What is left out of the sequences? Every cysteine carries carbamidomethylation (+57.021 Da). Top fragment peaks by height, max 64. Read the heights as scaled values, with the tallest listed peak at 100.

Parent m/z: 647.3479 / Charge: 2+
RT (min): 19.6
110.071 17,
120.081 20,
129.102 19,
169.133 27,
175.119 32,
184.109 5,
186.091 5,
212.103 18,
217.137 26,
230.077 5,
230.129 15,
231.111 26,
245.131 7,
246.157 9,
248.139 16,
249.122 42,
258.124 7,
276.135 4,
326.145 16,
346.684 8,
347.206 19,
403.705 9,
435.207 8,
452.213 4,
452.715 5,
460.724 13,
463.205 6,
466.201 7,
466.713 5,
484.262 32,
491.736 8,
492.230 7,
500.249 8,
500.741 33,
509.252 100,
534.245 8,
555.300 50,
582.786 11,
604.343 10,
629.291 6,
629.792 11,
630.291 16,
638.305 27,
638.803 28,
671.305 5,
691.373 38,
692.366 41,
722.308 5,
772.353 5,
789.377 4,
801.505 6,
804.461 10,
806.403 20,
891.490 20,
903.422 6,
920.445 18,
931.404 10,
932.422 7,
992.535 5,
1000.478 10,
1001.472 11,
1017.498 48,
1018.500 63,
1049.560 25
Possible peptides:
1) LMGTSISGSALTR - 0.99
Modified residues: none | Theoretical neutral mass: 1292.6758 Da | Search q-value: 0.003 | Source protein: Protein DIA2 (DIA2, Q08496) | Species: Saccharomyces cerevisiae | Neutral mass: 1292.681 Da | Specificity: one end was not made by the enzyme
Ions assigned: 175.12 [y1], 604.34 [y6], 691.37 [y7], 804.46 [y8], 891.49 [y9], 992.54 [y10], 1049.56 [y11], 245.13 [b2], 217.14 [a2]

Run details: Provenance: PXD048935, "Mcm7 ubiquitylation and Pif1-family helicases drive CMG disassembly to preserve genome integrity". The specimen is from Saccharomyces cerevisiae. Sample details: strain: W303 background; material: cell extract immunoprecipitate; time: mid S-phase; extract: IgG immunoprecipitation, gel lane cut into 40 slices. The sample was digested using trypsin. Acquisition instrument: Orbitrap Exploris 480.